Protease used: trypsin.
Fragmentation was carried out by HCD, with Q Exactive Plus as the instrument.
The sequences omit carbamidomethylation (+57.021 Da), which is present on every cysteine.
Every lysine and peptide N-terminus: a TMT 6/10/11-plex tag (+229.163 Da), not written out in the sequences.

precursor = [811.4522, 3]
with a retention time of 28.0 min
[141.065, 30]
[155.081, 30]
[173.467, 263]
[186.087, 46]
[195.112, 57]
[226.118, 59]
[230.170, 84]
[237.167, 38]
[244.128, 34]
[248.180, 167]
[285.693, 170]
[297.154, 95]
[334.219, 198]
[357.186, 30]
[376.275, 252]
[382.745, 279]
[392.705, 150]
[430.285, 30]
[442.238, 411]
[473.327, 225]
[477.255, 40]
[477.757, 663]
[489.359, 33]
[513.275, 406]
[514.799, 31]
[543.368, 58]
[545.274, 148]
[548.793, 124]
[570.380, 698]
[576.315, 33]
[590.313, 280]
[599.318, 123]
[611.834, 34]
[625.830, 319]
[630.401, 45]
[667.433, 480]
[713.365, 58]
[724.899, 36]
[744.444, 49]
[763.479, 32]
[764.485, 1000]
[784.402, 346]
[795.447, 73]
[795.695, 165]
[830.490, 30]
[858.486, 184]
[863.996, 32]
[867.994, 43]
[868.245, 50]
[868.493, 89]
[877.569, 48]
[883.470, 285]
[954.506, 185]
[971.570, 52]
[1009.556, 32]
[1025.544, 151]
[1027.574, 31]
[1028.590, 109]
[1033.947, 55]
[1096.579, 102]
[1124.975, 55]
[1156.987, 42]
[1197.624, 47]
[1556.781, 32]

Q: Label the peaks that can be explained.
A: int. PP (195.112); int. AAT-H2O (226.118); cleaved tag (230.170); y2++ (237.167); int. AAT (244.128); y3++ (285.693); y4++ (334.219); y1+ (376.275); y5++ (382.745); y2+ (473.327); b3+ (545.274); y3+ (570.380); y4+ (667.433); b5+ (713.365); y5+ (764.485); b6+ (784.402); y6+ (877.569); b7+ (883.470); b8+ (954.506); b9+ (1025.544); b10+ (1096.579); b11+ (1197.624)

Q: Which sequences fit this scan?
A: EADPAAVAAATAASELPPPPK
Conf.: confident

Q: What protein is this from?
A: Uncharacterized protein (CTHT_0060070, G0SEX8, Chaetomium thermophilum), residues 92 to 112.

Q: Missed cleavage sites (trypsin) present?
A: No, none.

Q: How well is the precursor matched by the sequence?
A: Calc. m/z 811.4528, error -0.7 ppm.

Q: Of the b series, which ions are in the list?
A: b3, b5, b6, b7, b8, b9, b10 and b11.